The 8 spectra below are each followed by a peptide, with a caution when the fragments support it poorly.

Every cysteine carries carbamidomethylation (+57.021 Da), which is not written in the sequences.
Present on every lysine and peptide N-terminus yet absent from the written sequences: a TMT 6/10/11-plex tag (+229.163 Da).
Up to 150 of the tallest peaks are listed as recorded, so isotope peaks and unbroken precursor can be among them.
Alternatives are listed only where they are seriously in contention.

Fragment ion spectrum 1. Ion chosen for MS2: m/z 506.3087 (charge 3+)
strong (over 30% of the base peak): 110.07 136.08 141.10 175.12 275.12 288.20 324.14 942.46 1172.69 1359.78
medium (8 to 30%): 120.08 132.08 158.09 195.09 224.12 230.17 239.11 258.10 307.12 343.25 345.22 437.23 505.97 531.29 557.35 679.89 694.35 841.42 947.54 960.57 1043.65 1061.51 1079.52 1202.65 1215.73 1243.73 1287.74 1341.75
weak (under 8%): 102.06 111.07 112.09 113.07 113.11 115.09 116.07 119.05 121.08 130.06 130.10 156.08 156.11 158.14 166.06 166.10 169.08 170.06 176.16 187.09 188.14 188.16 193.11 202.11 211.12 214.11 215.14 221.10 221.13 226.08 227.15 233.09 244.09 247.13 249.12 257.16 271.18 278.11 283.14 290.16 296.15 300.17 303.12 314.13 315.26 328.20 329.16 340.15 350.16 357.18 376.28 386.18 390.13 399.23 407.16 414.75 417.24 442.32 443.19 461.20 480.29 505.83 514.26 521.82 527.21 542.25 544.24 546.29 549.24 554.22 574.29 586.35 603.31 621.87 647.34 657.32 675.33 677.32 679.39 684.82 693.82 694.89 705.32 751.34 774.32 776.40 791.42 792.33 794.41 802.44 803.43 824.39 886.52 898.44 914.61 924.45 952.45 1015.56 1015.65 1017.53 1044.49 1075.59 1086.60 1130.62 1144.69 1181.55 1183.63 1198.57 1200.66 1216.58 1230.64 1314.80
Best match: IVDKEEAVR
Assignment confidence: probable
Bond coverage: 8 of 8
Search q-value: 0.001
Species: Nematostella vectensis
Identified fragments: 175.12 [y1]; 345.22 [y3]; 603.31 [y5]; 960.57 [y6]; 1075.59 [y7]; 343.25 [b1]; 442.32 [b2]; 557.35 [b3]; 914.61 [b4]; 1043.65 [b5]; 1172.69 [b6]; 1243.73 [b7]; 158.09 [y1-NH3]; 257.16 [y2-NH3]; 328.20 [y3-NH3]; 315.26 [a1]; 1015.65 [a5]; 1144.69 [a6]; 1215.73 [a7]; 102.06 [imm E]; 112.09 [imm R-NH3]; 230.17 [intact tag]

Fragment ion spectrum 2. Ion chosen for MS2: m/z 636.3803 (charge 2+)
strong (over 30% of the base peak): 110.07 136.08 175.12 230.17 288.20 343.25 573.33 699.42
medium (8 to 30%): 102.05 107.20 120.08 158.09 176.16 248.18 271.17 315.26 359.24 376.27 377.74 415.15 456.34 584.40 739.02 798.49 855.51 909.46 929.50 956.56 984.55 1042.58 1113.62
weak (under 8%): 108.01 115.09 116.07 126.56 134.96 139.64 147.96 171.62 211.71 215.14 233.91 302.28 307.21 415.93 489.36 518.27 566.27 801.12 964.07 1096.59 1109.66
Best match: ILQDVGELR
Assignment confidence: secure
Bond coverage: 8 of 8
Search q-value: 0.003
Species: Nematostella vectensis
Identified fragments: 175.12 [y1]; 288.20 [y2]; 573.33 [y5]; 929.50 [y8]; 343.25 [b1]; 456.34 [b2]; 584.40 [b3]; 699.42 [b4]; 798.49 [b5]; 855.51 [b6]; 984.55 [b7]; 158.09 [y1-NH3]; 271.17 [y2-NH3]; 315.26 [a1]; 956.56 [a7]; 102.05 [imm E]; 230.17 [intact tag]

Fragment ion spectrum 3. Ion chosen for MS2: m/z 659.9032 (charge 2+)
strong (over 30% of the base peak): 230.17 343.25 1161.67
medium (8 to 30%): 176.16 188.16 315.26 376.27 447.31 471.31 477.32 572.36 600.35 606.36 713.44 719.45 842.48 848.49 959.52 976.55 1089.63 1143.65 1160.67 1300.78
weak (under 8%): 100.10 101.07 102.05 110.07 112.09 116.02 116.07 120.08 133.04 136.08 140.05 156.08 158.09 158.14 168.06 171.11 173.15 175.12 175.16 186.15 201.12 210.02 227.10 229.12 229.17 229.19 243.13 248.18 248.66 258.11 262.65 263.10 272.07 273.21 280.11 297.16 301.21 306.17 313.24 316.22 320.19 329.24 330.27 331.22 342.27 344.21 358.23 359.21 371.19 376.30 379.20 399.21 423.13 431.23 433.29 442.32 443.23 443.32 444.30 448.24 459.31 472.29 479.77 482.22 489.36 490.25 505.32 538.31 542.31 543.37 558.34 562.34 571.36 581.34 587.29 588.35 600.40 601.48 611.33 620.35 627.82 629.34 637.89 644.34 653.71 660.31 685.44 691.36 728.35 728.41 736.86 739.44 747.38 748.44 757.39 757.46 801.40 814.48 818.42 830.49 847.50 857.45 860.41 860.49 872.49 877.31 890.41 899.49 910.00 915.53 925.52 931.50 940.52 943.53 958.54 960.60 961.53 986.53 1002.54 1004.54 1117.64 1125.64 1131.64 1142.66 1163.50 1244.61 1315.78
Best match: IEAGITEK
Assignment confidence: favoured
Identified fragments: 376.27 [y1]; 505.32 [y2]; 606.36 [y3]; 719.45 [y4]; 847.50 [y6]; 976.55 [y7]; 343.25 [b1]; 472.29 [b2]; 600.35 [b4]; 713.44 [b5]; 814.48 [b6]; 943.53 [b7]; 588.35 [y3-H2O]; 830.49 [y6-NH3]; 958.54 [y7-H2O]; 959.52 [y7-NH3]; 479.77 [y7-H2O^2]; 925.52 [b7-H2O]; 315.26 [a1]; 444.30 [a2]; 572.36 [a4]; 685.44 [a5]; 915.53 [a7]; 258.11 [internal EAG]; 371.19 [internal EAGI]; 102.05 [imm E]; 230.17 [intact tag]

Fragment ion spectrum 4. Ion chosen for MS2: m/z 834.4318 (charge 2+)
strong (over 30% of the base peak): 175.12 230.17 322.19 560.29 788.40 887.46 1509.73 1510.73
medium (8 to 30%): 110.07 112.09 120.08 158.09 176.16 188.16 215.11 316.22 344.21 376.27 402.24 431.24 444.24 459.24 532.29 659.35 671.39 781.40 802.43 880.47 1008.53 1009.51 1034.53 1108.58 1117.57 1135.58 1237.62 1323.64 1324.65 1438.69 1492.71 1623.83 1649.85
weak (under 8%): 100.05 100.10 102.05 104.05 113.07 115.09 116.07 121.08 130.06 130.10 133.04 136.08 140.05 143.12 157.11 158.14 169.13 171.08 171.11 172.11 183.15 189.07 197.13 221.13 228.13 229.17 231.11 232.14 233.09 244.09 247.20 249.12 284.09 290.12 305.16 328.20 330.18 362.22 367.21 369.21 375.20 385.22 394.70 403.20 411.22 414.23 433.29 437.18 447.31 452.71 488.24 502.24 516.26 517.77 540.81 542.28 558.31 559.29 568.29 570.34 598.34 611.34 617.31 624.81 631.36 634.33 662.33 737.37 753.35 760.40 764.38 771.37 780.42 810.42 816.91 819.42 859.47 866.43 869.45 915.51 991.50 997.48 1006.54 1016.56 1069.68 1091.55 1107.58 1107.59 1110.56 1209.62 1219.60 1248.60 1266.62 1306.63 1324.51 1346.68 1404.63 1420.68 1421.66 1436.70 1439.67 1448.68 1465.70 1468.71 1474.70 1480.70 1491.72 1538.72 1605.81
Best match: NDVLMITAGSDFR
Assignment confidence: probable
Bond coverage: 9 of 12
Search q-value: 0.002
Species: Nematostella vectensis
Identified fragments: 175.12 [y1]; 322.19 [y2]; 753.35 [y7]; 866.43 [y8]; 997.48 [y9]; 1110.56 [y10]; 1209.62 [y11]; 1324.65 [y12]; 344.21 [b1]; 459.24 [b2]; 558.31 [b3]; 671.39 [b4]; 802.43 [b5]; 915.51 [b6]; 1016.56 [b7]; 1346.68 [b11]; 157.11 [y1-H2O]; 158.09 [y1-NH3]; 305.16 [y2-NH3]; 1306.63 [y12-H2O]; 316.22 [a1]; 431.24 [a2]; 104.05 [imm M]; 112.09 [imm R-NH3]; 120.08 [imm F]; 230.17 [intact tag]; 121.08 [imm F isotope]

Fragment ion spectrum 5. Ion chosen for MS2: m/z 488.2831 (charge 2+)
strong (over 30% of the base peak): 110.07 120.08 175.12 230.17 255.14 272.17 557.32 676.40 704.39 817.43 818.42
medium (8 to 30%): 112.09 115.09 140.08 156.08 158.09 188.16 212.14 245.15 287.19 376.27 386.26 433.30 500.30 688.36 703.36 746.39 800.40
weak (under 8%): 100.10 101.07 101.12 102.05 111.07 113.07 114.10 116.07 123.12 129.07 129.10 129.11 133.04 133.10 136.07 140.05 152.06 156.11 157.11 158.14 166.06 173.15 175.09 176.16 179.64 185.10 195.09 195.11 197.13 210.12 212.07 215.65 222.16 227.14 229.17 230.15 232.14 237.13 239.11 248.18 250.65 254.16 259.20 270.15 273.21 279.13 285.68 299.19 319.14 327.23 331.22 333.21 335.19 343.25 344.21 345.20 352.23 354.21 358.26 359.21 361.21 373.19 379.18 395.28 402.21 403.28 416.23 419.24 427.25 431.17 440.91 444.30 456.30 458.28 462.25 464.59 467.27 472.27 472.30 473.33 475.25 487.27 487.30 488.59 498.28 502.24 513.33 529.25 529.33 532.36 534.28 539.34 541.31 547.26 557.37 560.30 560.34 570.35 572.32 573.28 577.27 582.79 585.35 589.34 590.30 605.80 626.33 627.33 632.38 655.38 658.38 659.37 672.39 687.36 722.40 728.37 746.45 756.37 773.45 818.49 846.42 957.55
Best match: GVNGFPR
Assignment confidence: probable
Bond coverage: 6 of 6
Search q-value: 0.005
Species: Nematostella vectensis
Identified fragments: 175.12 [y1]; 272.17 [y2]; 419.24 [y3]; 590.30 [y5]; 287.19 [b1]; 386.26 [b2]; 500.30 [b3]; 557.32 [b4]; 704.39 [b5]; 157.11 [y1-H2O]; 158.09 [y1-NH3]; 254.16 [y2-H2O]; 255.14 [y2-NH3]; 402.21 [y3-NH3]; 573.28 [y5-NH3]; 687.36 [b5-NH3]; 259.20 [a1]; 358.26 [a2]; 529.33 [a4]; 676.40 [a5]; 319.14 [internal NGF]; 112.09 [imm R-NH3]; 120.08 [imm F]; 129.11 [imm R]; 230.17 [intact tag]

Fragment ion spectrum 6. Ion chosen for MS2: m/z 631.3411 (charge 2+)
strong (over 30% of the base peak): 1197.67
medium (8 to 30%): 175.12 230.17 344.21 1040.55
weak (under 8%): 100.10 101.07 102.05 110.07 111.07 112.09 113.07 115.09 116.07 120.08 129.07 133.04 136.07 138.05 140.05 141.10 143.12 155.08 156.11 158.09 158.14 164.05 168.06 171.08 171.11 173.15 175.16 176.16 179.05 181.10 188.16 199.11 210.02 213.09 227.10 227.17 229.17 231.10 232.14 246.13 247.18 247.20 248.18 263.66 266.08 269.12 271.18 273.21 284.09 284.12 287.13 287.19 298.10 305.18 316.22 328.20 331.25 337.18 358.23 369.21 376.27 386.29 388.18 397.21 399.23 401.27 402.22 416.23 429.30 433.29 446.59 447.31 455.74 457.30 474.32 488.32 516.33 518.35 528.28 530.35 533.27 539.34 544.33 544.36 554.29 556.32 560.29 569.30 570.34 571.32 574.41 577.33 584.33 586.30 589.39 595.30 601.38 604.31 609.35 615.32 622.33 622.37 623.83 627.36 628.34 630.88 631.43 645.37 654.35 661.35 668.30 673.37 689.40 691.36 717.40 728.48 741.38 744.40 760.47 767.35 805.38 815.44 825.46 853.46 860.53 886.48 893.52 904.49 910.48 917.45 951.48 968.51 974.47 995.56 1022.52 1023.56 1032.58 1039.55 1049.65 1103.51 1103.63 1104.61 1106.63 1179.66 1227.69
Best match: NISM[Oxidation]PEGIR
Assignment confidence: favoured
Identified fragments: 175.12 [y1]; 571.32 [y5]; 805.38 [y7]; 344.21 [b1]; 457.30 [b2]; 544.33 [b3]; 691.36 [b4]; 917.45 [b6]; 974.47 [b7]; 158.09 [y1-NH3]; 271.18 [y2-NH3]; 328.20 [y3-NH3]; 554.29 [y5-NH3]; 654.35 [y6-CH4SO]; 741.38 [y7-CH4SO]; 627.36 [b4-CH4SO]; 853.46 [b6-CH4SO]; 910.48 [b7-CH4SO]; 1023.56 [b8-CH4SO]; 316.22 [a1]; 429.30 [a2]; 516.33 [a3]; 622.33 [prec-H2O^2]; 102.05 [imm E]; 112.09 [imm R-NH3]; 230.17 [intact tag]

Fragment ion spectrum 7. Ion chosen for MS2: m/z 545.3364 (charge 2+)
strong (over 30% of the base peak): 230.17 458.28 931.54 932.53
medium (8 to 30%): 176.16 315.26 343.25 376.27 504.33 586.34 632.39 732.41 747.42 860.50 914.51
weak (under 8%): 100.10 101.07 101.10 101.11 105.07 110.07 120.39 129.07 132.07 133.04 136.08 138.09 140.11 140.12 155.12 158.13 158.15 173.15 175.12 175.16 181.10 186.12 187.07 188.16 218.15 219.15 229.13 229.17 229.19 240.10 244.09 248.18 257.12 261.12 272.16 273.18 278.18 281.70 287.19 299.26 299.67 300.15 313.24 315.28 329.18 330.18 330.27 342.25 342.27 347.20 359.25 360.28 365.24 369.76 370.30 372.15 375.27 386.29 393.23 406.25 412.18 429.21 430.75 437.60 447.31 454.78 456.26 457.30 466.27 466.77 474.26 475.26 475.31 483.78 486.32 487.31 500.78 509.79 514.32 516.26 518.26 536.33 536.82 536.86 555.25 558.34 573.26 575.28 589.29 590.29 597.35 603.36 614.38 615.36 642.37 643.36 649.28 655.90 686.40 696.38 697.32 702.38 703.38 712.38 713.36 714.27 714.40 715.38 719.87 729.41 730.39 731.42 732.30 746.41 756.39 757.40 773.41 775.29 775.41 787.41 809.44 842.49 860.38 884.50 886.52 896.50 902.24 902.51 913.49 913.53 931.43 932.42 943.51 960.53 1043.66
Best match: no peptide assigned

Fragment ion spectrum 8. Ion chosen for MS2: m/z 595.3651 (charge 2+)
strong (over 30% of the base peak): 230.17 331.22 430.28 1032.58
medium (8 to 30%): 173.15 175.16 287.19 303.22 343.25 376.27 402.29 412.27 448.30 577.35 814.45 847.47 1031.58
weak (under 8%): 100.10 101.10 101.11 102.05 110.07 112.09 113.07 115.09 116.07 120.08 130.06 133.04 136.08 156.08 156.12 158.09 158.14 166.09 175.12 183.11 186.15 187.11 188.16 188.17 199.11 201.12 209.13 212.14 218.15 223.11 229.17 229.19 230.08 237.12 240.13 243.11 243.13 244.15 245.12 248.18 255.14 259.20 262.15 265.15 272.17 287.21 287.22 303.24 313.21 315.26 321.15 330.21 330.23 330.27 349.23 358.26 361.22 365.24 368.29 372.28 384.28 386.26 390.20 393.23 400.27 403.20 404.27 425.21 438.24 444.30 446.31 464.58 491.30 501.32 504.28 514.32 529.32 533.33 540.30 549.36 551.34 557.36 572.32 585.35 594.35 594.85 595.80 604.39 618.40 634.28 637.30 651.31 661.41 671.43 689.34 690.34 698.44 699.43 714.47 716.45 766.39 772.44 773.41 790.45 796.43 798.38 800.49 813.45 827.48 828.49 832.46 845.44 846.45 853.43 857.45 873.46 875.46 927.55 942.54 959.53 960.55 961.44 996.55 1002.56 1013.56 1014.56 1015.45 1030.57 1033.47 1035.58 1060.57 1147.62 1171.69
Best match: LGEGLDK
Assignment confidence: probable
Bond coverage: 6 of 6
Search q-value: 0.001
Species: Nematostella vectensis
Identified fragments: 376.27 [y1]; 491.30 [y2]; 604.39 [y3]; 661.41 [y4]; 790.45 [y5]; 847.47 [y6]; 343.25 [b1]; 400.27 [b2]; 529.32 [b3]; 814.45 [b6]; 358.26 [y1-H2O]; 772.44 [y5-H2O]; 796.43 [b6-H2O]; 315.26 [a1]; 372.28 [a2]; 501.32 [a3]; 102.05 [imm E]; 230.17 [intact tag]

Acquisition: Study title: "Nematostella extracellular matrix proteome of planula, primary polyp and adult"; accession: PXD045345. Species: Nematostella vectensis. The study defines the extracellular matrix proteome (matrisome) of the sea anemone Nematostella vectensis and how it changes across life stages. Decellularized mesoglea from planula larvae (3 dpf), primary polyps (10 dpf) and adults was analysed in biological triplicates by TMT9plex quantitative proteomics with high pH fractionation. The peptides result from digestion with trypsin. Instrument | Q Exactive.